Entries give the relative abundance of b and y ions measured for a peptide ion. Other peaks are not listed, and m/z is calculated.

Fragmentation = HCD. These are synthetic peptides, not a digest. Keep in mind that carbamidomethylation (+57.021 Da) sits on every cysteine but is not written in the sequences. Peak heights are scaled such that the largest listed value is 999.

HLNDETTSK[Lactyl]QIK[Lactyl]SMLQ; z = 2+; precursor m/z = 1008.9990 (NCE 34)
147.076 999 y1
251.150 346 b2
260.160 736 y2
609.263 336 b5
811.358 342 b7
898.390 303 b8
1098.506 648 b9
1226.565 960 b10
1339.649 919 b11

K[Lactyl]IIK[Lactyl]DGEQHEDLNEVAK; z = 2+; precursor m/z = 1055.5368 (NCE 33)
147.113 195 y1
218.150 457 y2
314.207 999 b2
317.218 236 y3
427.292 512 b3
446.261 86 y4
560.304 161 y5
627.408 93 b4
673.388 143 y6
719.346 49 b11(2+)
742.435 150 b5
788.415 150 y7
842.395 171 y14(2+)
897.431 99 b14(2+)
898.937 237 y15(2+)
917.457 161 y8
1054.516 240 y9
1182.575 101 y10
1368.639 410 y12
1437.686 98 b11
1483.666 268 y13
1550.770 69 b12
1664.813 105 b13
1683.782 295 y14
1793.855 88 b14
1796.866 158 y15

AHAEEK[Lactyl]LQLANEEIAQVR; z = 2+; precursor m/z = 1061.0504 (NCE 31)
175.119 999 y1
209.103 387 b2
274.187 95 y2
280.140 120 b3
402.246 134 y3
409.183 328 b4
473.283 172 y4
515.270 32 y9(2+)
538.226 259 b5
586.367 102 y5
703.849 17 b12(2+)
715.410 186 y6
738.342 350 b6
844.452 289 y7
851.426 261 b7
958.495 194 y8
979.484 220 b8
1025.532 92 y17(2+)
1029.532 200 y9
1092.568 116 b9
1142.616 229 y10
1163.605 58 b10
1270.675 367 y11
1277.648 45 b11
1383.759 252 y12
1535.734 50 b13
1583.875 62 y13
1712.918 38 y14
1719.855 15 b15
1912.997 86 y16

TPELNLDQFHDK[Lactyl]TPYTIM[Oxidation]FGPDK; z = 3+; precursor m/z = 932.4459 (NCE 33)
147.113 416 y1
199.108 999 b2
262.140 101 y2
328.150 716 b3
359.193 416 y3
416.214 571 y4
441.234 187 b4
555.277 163 b5
563.282 351 y5
710.318 256 y6
755.862 160 b12(2+)
823.402 241 y7
869.411 230 y14(2+)
911.447 134 b8
924.450 225 y8
1064.488 120 y17(2+)
1178.052 167 y19(2+)
1184.566 734 y10
1234.594 213 y20(2+)
1285.613 264 y11

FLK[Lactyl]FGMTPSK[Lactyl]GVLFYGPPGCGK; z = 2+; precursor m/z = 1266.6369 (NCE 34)
147.113 33 y1
204.134 43 y2
261.160 75 b2
421.186 83 y4
461.276 567 b3
608.344 28 b4
665.366 33 b5
672.313 999 y7
897.454 26 b7
1251.619 37 y12

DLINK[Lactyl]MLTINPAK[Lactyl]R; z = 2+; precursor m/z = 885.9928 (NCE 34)
175.119 357 y1
229.118 427 b2
342.202 174 b3
375.235 52 y2
446.272 24 y3
456.245 117 b4
543.325 660 y4
656.361 340 b5
657.368 814 y5
658.374 161 y10(2+)
770.452 430 y6
787.402 78 b6
871.500 973 y7
984.584 975 y8
1115.624 999 y9
1315.740 244 y10
1325.713 27 b11
1429.783 363 y11

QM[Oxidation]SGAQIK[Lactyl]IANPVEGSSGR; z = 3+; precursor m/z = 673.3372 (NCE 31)
175.119 190 y1
232.140 17 y2
276.101 54 b2
319.172 82 y3
346.172 3 y7(2+)
363.133 32 b3
394.698 225 y8(2+)
420.155 16 b4
451.720 52 y9(2+)
463.226 392 y5
466.729 525 b8(2+)
491.192 108 b5
523.271 38 b9(2+)
592.269 376 y6
619.250 206 b6
643.839 12 y12(2+)
691.337 139 y7
700.381 54 y13(2+)
732.334 351 b7
788.390 999 y8
828.439 12 y16(2+)
893.936 33 b17(2+)
902.433 397 y9
932.451 289 b8
973.470 377 y10
1045.535 2 b9
1086.554 239 y11
1116.572 29 b10
1230.615 31 b11
1286.670 8 y12

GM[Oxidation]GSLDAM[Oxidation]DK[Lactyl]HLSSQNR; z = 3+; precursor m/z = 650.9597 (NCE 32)
175.119 999 y1
205.064 747 b2
262.086 92 b3
289.162 137 y2
349.118 84 b4
417.220 64 y3
421.217 145 y7(2+)
504.252 328 y4
521.275 254 y8(2+)
578.789 224 y9(2+)
591.284 792 y5
648.266 19 b7
687.825 361 y11(2+)
704.369 362 y6
745.339 536 y12(2+)
801.881 376 y13(2+)
831.859 14 b15(2+)
841.427 339 y7
845.397 61 y14(2+)
873.907 528 y15(2+)
910.328 10 b9
1041.544 90 y8
1156.571 251 y9
1303.606 26 y10
1374.643 34 y11
1489.670 17 y12

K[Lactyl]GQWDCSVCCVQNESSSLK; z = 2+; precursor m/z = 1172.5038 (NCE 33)
147.113 158 y1
258.145 341 b2
260.197 136 y2
347.229 168 y3
386.203 999 b3
434.261 209 y4
521.293 301 y5
572.283 224 b4
650.336 164 y6
687.310 211 b5
764.378 313 y7
892.437 445 y8
991.505 270 y9